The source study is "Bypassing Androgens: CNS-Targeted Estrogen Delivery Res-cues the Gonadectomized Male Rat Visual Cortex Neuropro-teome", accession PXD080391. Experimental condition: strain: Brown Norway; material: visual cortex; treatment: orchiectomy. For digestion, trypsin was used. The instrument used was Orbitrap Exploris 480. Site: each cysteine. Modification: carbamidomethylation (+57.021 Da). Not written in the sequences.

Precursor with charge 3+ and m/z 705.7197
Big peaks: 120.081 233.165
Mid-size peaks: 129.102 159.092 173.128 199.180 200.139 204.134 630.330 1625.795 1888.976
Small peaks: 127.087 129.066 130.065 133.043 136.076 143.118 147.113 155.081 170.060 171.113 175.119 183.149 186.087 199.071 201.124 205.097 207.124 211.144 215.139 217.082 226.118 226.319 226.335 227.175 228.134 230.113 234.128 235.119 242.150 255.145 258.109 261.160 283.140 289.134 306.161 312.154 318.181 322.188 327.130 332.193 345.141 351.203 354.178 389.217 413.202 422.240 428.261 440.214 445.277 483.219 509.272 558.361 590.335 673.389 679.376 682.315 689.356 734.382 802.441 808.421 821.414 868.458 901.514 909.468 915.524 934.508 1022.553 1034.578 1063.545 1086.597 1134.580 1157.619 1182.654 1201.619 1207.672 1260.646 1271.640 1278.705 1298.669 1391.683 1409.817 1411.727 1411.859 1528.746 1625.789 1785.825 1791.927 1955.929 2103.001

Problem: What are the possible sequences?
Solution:
  ILPGGAAEQAGKLTEAVSAFGK	0.99

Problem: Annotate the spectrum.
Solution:
120.081 → imm(F)
129.102 → y1-H2O
147.113 → y1
186.087 → internal GGA
199.180 → a2
204.134 → y2
227.175 → b2
283.140 → internal PGGA
351.203 → y3
354.178 → internal PGGAA
422.240 → y4
483.219 → internal PGGAAE
509.272 → y5
590.335 → y6-H2O
630.330 → y20^3
679.376 → y7
808.421 → y8
909.468 → y9
1022.553 → y10
1207.672 → y12
1278.705 → y13
1791.927 → y19
1888.976 → y20
Probably co-isolated: FIQESIFGLCPHMTEDNKDLIQGK, 4+, precursor 705.85. Ions: b2 261.160, y3 332.193, b3 389.217, y4 445.277, y5 558.361, y6 673.389, y8 915.524, y11 1260.646, y12 1391.683, y13 1528.746, y14 1625.795, y15 1785.825, y17 1955.929, y18 2103.001